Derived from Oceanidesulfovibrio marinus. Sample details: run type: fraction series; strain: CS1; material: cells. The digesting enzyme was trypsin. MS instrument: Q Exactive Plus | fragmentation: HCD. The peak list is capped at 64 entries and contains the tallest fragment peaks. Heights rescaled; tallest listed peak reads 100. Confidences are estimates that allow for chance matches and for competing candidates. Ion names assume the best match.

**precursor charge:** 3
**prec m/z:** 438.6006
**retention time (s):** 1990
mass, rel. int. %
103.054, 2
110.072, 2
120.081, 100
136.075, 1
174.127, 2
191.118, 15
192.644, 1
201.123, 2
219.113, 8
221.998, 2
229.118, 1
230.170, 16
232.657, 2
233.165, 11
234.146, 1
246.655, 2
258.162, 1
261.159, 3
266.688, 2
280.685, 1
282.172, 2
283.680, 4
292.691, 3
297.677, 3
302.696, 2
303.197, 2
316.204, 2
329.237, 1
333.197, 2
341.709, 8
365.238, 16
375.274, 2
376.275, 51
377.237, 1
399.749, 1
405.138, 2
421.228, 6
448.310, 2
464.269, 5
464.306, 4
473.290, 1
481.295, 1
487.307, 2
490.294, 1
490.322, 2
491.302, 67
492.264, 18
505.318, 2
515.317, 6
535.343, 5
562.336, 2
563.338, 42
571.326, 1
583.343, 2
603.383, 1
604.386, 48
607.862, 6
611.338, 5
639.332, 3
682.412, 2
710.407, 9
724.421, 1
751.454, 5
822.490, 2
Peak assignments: immonium F = 120.081, y2 = 491.302, y1 = 376.275, y3 = 604.386, b3 = 563.338, intact tag = 230.170, AF-CO internal = 191.118, FL-CO internal = 233.165, b4 = 710.407, AF internal = 219.113, a3 = 535.343, y4 = 751.454, a2 = 464.306, FL internal = 261.159, a4 = 682.412, y5 = 822.490, y3++ = 302.696, LD-CO internal = 201.123, b1 = 329.237, y2-H2O = 473.290, LD internal = 229.118, immonium Y = 136.075
Proposed peptides:
#1 (+229.16)-VYAFLDK(+229.16)	very strong
PTMs: a TMT 6/10/11-plex tag on the N-terminus and a TMT 6/10/11-plex tag on K7
Elemental formula: C58[13C]8H102N10[15N]2O15
Monoisotopic mass: 1312.7797 Da
Precursor mass error: +0.2 ppm
Cleavages seen: 6 of 6
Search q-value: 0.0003
From protein: Glycine betaine ABC transporter substrate-binding protein (DQK91_03140, A0A6P1ZJF1)
Location: 236-242
Species: Oceanidesulfovibrio marinus
Neutral mass: 1312.780 Da
Order not fixed by the main ion series: none